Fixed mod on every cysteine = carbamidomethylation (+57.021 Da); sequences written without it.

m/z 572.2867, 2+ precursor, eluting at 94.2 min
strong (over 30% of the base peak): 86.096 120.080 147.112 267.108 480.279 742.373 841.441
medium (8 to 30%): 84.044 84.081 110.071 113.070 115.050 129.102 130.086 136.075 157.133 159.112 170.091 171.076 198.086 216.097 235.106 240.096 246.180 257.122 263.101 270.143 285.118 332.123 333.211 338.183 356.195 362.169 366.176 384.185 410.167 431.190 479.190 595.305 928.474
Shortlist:
1. GGTSVFDFSVK, 0.99
Intensity explained: 62% | Bonds covered: 9 of 10 | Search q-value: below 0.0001 | From protein: Protein 4.1 homolog,Cytoskeletal protein 4.1,Band 4.1-like protein 1,Band 4.1-like protein 2,Protein 4.1,Band 4.1-like protein 3 (MEDL_32026, A0A8S3SC82) | Species: Mytilus edulis | Neutral mass: 1142.559 Da
Peaks accounted for:
y1: 147.112
y2: 246.180
y3: 333.211
y4: 480.279
y5: 595.305
y6: 742.373
y7: 841.441
y8: 928.474
b2: 115.050
b3: 216.097
y1-H2O: 129.102
y1-NH3: 130.086
b3-H2O: 198.086
b4-H2O: 285.118
b5-H2O: 384.185
int FS: 235.106
int FD: 263.101
int VFD: 362.169
int FDF: 410.167
Imm-K-NH3: 84.081
Imm-F: 120.080

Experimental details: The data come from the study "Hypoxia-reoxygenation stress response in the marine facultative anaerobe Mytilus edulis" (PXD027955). organism=Mytilus edulis. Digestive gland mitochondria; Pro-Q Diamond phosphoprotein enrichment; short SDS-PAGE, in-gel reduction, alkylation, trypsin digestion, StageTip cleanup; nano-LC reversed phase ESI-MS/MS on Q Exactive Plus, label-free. Recorded for this sample: material: digestive gland mitochondria; extract: phosphoprotein enrichment; treatment: normoxic control. The peptides result from digestion with trypsin.